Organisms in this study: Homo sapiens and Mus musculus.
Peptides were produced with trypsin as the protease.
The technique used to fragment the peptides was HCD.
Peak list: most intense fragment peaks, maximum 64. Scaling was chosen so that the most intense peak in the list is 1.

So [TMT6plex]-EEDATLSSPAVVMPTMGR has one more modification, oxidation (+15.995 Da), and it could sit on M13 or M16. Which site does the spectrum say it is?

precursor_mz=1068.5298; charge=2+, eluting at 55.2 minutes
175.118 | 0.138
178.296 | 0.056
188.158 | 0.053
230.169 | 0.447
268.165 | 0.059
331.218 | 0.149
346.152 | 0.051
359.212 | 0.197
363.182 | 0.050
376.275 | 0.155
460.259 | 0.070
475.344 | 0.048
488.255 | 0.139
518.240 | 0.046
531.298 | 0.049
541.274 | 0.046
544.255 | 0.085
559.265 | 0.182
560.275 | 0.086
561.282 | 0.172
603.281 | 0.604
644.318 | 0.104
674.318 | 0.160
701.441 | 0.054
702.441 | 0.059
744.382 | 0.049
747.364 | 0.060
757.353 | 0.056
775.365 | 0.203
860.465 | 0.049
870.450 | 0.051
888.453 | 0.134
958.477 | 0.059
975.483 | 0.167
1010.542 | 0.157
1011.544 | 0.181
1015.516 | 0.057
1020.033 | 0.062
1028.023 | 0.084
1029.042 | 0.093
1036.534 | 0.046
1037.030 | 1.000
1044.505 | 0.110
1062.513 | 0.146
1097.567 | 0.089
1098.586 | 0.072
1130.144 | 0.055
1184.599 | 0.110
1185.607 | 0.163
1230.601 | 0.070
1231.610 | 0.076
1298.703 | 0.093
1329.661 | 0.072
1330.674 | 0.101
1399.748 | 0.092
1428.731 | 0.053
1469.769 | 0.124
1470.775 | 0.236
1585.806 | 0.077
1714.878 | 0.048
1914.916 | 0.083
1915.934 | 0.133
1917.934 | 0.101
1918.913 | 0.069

[TMT6plex]-EEDATLSSPAVVM[Oxidation]PTMGR, with M13 as the site. ion(s): y3 at 363.182 and y5 at 561.282 | fits: M13 | does not fit: M16.

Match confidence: 0.99
Peak assignments:
y1 175.118
y3 363.182
y5 561.282
b1 359.212
b2 488.255
b3 603.281
b4 674.318
b5 775.365
b6 888.453
b7 975.483
b8 1062.513
b10 1230.601
b11 1329.661
b12 1428.731
y3-NH3 346.152
y5-NH3 544.255
y6-CH4SO 644.318
y10-CH4SO 1010.542
y12-CH4SO 1184.599
y15-CH4SO 1469.769
b5-H2O 757.353
b8-H2O 1044.505
a1 331.218
a2 460.259
precursor-CH4SO^2 1036.534
int(PAV) 268.165
tag ion 230.169
y10-CH4SO isotope 1011.544
b10 isotope 1231.610
b11 isotope 1330.674